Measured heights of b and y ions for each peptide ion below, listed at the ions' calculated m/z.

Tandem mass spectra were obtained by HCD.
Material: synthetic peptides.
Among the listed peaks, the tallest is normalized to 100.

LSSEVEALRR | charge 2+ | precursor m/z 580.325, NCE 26
175.119,100 y1
201.123,22 b2
331.220,7 y2
372.230,66 y6(2+)
417.198,17 b4
436.751,7 y7(2+)
480.267,48 y8(2+)
515.341,45 y4
523.783,37 y9(2+)
644.384,21 y5
645.309,10 b6
743.452,9 y6
985.531,58 b9

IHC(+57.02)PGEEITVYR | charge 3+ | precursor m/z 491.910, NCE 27
175.119,5 y1
206.094,1 b3(2+)
219.129,1 y3(2+)
251.150,10 b2
254.620,1 b4(2+)
269.653,5 y4(2+)
283.131,3 b5(2+)
338.182,22 y2
347.652,7 b6(2+)
411.181,24 b3
412.174,13 b7(2+)
437.251,28 y3
468.716,2 b8(2+)
483.748,1 y8(2+)
519.240,3 b9(2+)
532.275,1 y9(2+)
538.298,100 y4
565.255,9 b5
612.290,1 y10(2+)
651.382,25 y5
680.819,1 y11(2+)
694.298,17 b6
780.425,10 y6
823.340,48 b7
909.468,1 y7
936.424,4 b8
1037.472,1 b9

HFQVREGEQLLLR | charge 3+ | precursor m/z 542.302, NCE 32
175.119,13 y1
285.135,14 b2
288.203,3 y2
334.685,1 b5(2+)
399.206,1 b6(2+)
401.287,3 y3
413.193,2 b3
427.717,1 b7(2+)
492.238,2 b8(2+)
514.371,3 y4
556.268,7 b9(2+)
557.322,1 y9(2+)
606.857,7 y10(2+)
612.810,9 b10(2+)
642.430,3 y5
669.352,4 b11(2+)
670.886,58 y11(2+)
744.420,100 y12(2+)
771.472,1 y6
797.405,4 b6
828.494,2 y7
854.427,2 b7
957.536,2 y8

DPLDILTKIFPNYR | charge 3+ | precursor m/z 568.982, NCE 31
175.119,4 y1
213.087,31 b2
275.143,14 y4(2+)
326.171,21 b3
338.182,2 y2
348.677,8 y5(2+)
441.198,27 b4
448.758,3 b8(2+)
452.225,5 y3
469.266,14 y7(2+)
505.300,1 b9(2+)
519.790,20 y8(2+)
549.278,100 y4
554.282,13 b5
576.332,34 y9(2+)
578.834,1 b10(2+)
632.874,37 y10(2+)
667.366,10 b6
690.388,95 y11(2+)
696.346,71 y5
746.930,62 y12(2+)
768.414,11 b7
795.456,4 y13(2+)
809.430,48 y6
896.509,5 b8
937.525,13 y7
1009.593,7 b9
1038.573,15 y8
1151.657,3 y9
1156.661,1 b10

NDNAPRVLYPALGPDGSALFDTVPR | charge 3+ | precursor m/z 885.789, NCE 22
175.119,4 y1
272.172,11 y2
371.240,3 y3
415.157,4 b4
472.288,5 y4
522.267,8 b9(2+)
570.793,9 b10(2+)
587.315,5 y5
606.312,23 b11(2+)
637.822,100 y12(2+)
662.854,14 b12(2+)
666.333,83 y13(2+)
691.365,31 b13(2+)
722.875,14 y14(2+)
734.383,12 y6
806.920,42 y16(2+)
825.915,5 b16(2+)
847.467,11 y7
869.431,7 b17(2+)
888.452,13 y17(2+)
918.504,7 y8
961.492,5 b19(2+)
994.528,6 y19(2+)
1005.536,11 y9
1043.527,38 b9
1062.558,5 y10
1121.105,7 y21(2+)
1177.585,6 y11
1211.617,18 b11
1274.638,23 y12
1324.701,30 b12
1331.659,16 y13
1381.722,26 b13

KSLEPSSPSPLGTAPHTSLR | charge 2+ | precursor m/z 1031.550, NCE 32
175.119,12 y1
216.134,3 b2
288.203,5 y2
375.235,6 y3
458.261,41 b4
476.283,8 y4
555.314,6 b5
575.322,6 y11(2+)
642.346,8 b6
667.365,6 y13(2+)
710.394,40 y6
710.881,4 y14(2+)
729.378,23 b7
781.432,17 y7
793.912,6 b16(2+)
802.923,40 y16(2+)
867.444,6 y17(2+)
882.479,7 y8
913.463,12 b9
923.987,4 y18(2+)
939.501,21 y9
967.503,8 y19(2+)
1149.637,43 y11
1236.670,11 y12
1333.722,78 y13
1352.706,7 b14
1420.754,13 y14
1507.786,11 y15
1586.817,4 b16
1604.839,100 y16
1733.882,7 y17

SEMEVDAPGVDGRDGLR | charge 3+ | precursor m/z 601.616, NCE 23
175.119,1 y1
217.082,47 b2
337.191,3 y6(2+)
345.224,4 y3
348.122,12 b3
394.704,1 y7(2+)
472.749,1 y9(2+)
477.165,19 b4
521.275,26 y10(2+)
556.794,35 y11(2+)
576.233,8 b5
614.307,100 y12(2+)
663.842,88 y13(2+)
673.374,2 y6
691.260,2 b6
728.363,78 y14(2+)
762.297,2 b7
793.883,93 y15(2+)
858.404,1 y16(2+)

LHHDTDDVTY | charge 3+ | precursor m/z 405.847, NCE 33
182.081,100 y1
251.150,18 b2
283.129,12 y2
302.646,8 b5(2+)
360.159,18 b6(2+)
388.209,16 b3
417.672,59 b7(2+)
467.207,3 b8(2+)
503.236,11 b4
604.284,4 b5
719.311,12 b6
834.338,66 b7
933.406,8 b8

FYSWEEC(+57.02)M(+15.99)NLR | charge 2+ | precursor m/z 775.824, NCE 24
175.119,13 y1
288.203,5 y2
311.139,51 b2
398.171,33 b3
402.246,8 y3
484.202,2 y7(2+)
549.281,9 y4
577.242,23 y8(2+)
584.250,3 b4
620.758,39 y9(2+)
702.290,16 y10(2+)
709.312,35 y5
713.293,5 b5
838.355,61 y6
842.336,3 b6
967.397,82 y7
1153.476,42 y8
1240.509,100 y9
1263.445,2 b9
1376.529,4 b10
1403.572,3 y10

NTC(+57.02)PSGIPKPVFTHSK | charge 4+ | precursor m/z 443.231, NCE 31
147.113,28 y1
207.111,3 y5(3+)
216.098,14 b2
234.145,10 y2
240.134,5 y6(3+)
347.534,5 y9(3+)
371.204,11 y3
376.129,7 b3
408.224,43 y7(2+)
465.598,26 y13(3+)
472.251,18 y4
520.798,31 y9(2+)
605.851,5 y11(2+)
617.235,3 b6
619.320,26 y5
649.367,25 y12(2+)
697.893,15 y13(2+)
718.388,16 y6
815.441,100 y7
943.536,3 y8
1040.589,13 y9

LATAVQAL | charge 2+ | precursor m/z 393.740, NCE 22
132.102,100 y1
185.128,24 b2
203.139,77 y2
286.176,8 b3
331.198,11 y3
357.213,25 b4
456.282,41 b5
584.340,33 b6
602.351,3 y6
655.377,28 b7

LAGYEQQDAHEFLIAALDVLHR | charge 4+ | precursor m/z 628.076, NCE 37
175.119,36 y1
185.128,56 b2
242.150,20 b3
262.669,3 y4(2+)
312.178,27 y2
320.182,5 y5(2+)
376.724,10 y6(2+)
405.213,2 b4
412.243,11 y7(2+)
425.262,41 y3
447.761,6 y8(2+)
524.330,66 y4
621.773,11 b11(2+)
639.357,96 y5
695.307,16 b12(2+)
751.849,12 b13(2+)
752.441,52 y6
767.430,5 y13(2+)
823.478,69 y7
860.462,3 y15(2+)
894.516,100 y8
924.492,3 y16(2+)
988.521,4 y17(2+)
1007.600,32 y9
1053.042,5 y18(2+)
1120.684,10 y10
1267.752,10 y11
1389.607,8 b12
1396.795,8 y12
1502.691,5 b13

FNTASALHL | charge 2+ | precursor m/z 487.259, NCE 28
132.102,5 y1
262.119,75 b2
269.161,73 y2
356.703,2 y7(2+)
363.166,16 b3
382.245,15 y3
421.711,3 b8(2+)
453.282,13 y4
540.314,74 y5
611.351,55 y6
712.399,100 y7
826.442,33 y8

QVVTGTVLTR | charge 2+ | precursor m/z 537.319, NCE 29
175.119,5 y1
228.134,25 b2
276.167,5 y2
295.187,1 y5(2+)
323.698,1 y6(2+)
327.203,8 b3
374.222,3 y7(2+)
389.251,12 y3
423.756,2 y8(2+)
428.250,1 b4
473.290,1 y9(2+)
488.319,11 y4
589.367,13 y5
646.388,57 y6
685.388,1 b7
747.436,90 y7
846.504,100 y8
945.573,5 y9